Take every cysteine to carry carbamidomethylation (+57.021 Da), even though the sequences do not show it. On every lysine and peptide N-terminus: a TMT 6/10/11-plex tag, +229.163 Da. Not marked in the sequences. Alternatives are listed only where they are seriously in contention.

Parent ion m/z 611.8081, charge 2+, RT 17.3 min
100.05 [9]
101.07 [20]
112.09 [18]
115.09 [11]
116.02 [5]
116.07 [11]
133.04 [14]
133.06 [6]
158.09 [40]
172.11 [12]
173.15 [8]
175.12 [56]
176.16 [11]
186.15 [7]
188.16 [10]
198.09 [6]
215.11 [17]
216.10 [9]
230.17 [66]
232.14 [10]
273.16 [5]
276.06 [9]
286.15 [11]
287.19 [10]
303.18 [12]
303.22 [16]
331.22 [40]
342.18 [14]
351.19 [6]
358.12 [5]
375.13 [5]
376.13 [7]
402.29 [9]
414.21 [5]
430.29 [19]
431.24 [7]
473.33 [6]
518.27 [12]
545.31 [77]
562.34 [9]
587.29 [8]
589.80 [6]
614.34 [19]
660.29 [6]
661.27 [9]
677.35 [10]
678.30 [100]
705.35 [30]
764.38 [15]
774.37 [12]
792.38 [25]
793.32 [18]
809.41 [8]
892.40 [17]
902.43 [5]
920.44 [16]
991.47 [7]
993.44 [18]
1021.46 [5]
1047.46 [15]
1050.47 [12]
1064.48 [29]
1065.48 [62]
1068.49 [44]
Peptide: TVDCSQAGR 99%
PTMs: only the fixed ones
Monoisotopic mass: 1221.5975 Da
Precursor error: +3.4 ppm
Explained intensity: 67%
Cleavages seen: 8 of 8
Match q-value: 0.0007
Protein match: Filamin-C (Flnc, Q8VHX6)
Location: 1467-1475
Species: Mus musculus
Termini: one end was not made by the enzyme
Peak annotations:
100.05 [9] = ?
101.07 [20] = immonium Q
112.09 [18] = immonium R-NH3
115.09 [11] = ?
116.02 [5] = ?
116.07 [11] = ?
133.04 [14] = immonium C(cam)
133.06 [6] = ?
158.09 [40] = y1-NH3
172.11 [12] = ?
173.15 [8] = ?
175.12 [56] = y1
176.16 [11] = ?
186.15 [7] = ?
188.16 [10] = ?
198.09 [6] = internal SQ-H2O
215.11 [17] = y2-NH3
216.10 [9] = internal SQ
230.17 [66] = intact tag
232.14 [10] = y2
273.16 [5] = ?
276.06 [9] = internal DC
286.15 [11] = y3-NH3
287.19 [10] = ?
303.18 [12] = y3
303.22 [16] = a1
331.22 [40] = b1
342.18 [14] = ?
351.19 [6] = ?
358.12 [5] = internal CSQ-H2O
375.13 [5] = internal VDC
376.13 [7] = internal CSQ
402.29 [9] = a2
414.21 [5] = y4-NH3
430.29 [19] = b2
431.24 [7] = y4
473.33 [6] = ?
518.27 [12] = y5
545.31 [77] = b3
562.34 [9] = ?
587.29 [8] = ?
589.80 [6] = ?
614.34 [19] = ?
660.29 [6] = y6-H2O
661.27 [9] = y6-NH3
677.35 [10] = a4
678.30 [100] = y6
705.35 [30] = b4
764.38 [15] = a5
774.37 [12] = b5-H2O
792.38 [25] = b5
793.32 [18] = y7
809.41 [8] = ?
892.40 [17] = y8
902.43 [5] = b6-H2O
920.44 [16] = b6
991.47 [7] = b7
993.44 [18] = ?
1021.46 [5] = ?
1047.46 [15] = ?
1050.47 [12] = ?
1064.48 [29] = ?
1065.48 [62] = ?
1068.49 [44] = ?

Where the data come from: Sample species: Mus musculus. Sample conditions: material: skeletal muscle. Protease used: trypsin. Spectra from Q Exactive HF.